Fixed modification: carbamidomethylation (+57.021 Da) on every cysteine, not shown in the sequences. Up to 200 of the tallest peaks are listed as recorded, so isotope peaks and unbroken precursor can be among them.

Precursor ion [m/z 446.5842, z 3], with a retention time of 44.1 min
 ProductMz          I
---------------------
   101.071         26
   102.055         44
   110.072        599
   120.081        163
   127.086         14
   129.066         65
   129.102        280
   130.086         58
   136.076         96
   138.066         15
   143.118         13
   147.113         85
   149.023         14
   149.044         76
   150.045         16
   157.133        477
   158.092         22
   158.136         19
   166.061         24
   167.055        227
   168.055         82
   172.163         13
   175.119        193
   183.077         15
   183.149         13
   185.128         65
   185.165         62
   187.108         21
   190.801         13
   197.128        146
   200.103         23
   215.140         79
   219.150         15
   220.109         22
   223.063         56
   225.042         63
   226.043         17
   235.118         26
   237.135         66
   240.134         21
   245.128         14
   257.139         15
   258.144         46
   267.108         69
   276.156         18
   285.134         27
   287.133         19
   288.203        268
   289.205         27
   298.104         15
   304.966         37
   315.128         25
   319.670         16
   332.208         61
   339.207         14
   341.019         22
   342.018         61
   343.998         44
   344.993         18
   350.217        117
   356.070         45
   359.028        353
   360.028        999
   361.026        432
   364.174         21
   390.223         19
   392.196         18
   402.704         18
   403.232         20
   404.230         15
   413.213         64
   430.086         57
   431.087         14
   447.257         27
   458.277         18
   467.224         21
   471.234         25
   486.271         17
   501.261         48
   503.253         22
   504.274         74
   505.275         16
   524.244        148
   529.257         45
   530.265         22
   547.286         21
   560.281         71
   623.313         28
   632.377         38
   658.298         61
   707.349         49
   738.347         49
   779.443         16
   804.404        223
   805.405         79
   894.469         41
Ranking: {"AILVHPFFHEK": "99%"}
Modifications: none | Elemental formula: C66H96N16O14 | Precursor mass error: +1.2 ppm | Intensity explained: 35% | Backbone bonds with an ion: 8 of 10 | Taxon: Dreissena polymorpha | Order not shown by the fragments: A1-I2, L3-V4
Fragment assignments: 102.055 immonium E; 110.072 immonium H; 120.081 immonium F; 129.102 y1-H2O; 130.086 y1-NH3; 147.113 y1; 157.133 a2; 158.136 a2 M+1; 185.128 b2; 258.144 y2-H2O; 276.156 y2; 350.217 LVH internal; 392.196 PFF internal; 402.704 y6^2; 413.213 y3; 471.234 y7^2; 529.257 HPFF internal; 530.265 HPFF internal M+1; 560.281 y4; 658.298 PFFHE internal; 707.349 y5; 804.404 y6; 805.405 y6 M+1
Likely also present: QKFVVDVGYER (3+), giving 175.119 y1; 404.230 b3; 467.224 y3; 524.244 y4; 623.313 y5

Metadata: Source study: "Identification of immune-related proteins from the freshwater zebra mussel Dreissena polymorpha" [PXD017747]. The specimen is from Dreissena polymorpha. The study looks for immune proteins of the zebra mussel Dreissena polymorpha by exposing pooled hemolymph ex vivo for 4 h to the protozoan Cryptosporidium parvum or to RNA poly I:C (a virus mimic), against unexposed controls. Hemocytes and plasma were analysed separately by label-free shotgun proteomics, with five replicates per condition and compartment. The proteins had been digested by trypsin. Acquisition was done on Q Exactive HF.